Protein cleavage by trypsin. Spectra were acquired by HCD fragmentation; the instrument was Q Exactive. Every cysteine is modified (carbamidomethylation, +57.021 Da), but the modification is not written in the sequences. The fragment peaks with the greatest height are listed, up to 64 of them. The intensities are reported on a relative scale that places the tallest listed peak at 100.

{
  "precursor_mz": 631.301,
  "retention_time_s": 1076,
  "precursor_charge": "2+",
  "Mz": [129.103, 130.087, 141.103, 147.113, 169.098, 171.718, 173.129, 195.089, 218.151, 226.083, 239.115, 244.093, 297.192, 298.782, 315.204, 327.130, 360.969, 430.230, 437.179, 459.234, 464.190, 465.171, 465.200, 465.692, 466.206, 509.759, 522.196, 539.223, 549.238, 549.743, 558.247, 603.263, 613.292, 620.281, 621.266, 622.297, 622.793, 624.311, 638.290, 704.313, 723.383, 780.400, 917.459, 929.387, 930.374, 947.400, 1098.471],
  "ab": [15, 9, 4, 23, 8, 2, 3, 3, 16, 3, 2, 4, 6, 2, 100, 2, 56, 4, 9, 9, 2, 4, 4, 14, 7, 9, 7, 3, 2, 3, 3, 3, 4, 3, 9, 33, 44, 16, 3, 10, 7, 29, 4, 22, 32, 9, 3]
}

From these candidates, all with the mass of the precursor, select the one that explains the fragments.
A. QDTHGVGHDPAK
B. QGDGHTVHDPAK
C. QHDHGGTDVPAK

A fits best.

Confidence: secure, 99%
Interpreted peaks: 129.103 = y1-18, 130.087 = y1-17, 141.103 = int. PA-28, 147.113 = y1, 169.098 = int. PA, 195.089 = int. HG, 218.151 = y2, 226.083 = b2-18, 239.115 = int. TH, 244.093 = b2, 297.192 = y3-18, 315.204 = y3, 327.130 = b3-18, 430.230 = y4, 459.234 = y9(2+), 464.190 = b4-18, 465.171 = b4-17, 465.200 = b9-18(2+), 465.692 = b9-17(2+), 509.759 = y10(2+), 522.196 = b5-17, 539.223 = b5, 549.238 = b11-18(2+), 558.247 = b11(2+), 620.281 = b6-18, 621.266 = b6-17, 622.297 = precursor-18(2+), 622.793 = precursor-17(2+), 624.311 = y6, 638.290 = b6, 723.383 = y7, 780.400 = y8, 917.459 = y9, 929.387 = b9-18, 930.374 = b9-17, 947.400 = b9, 1098.471 = b11-17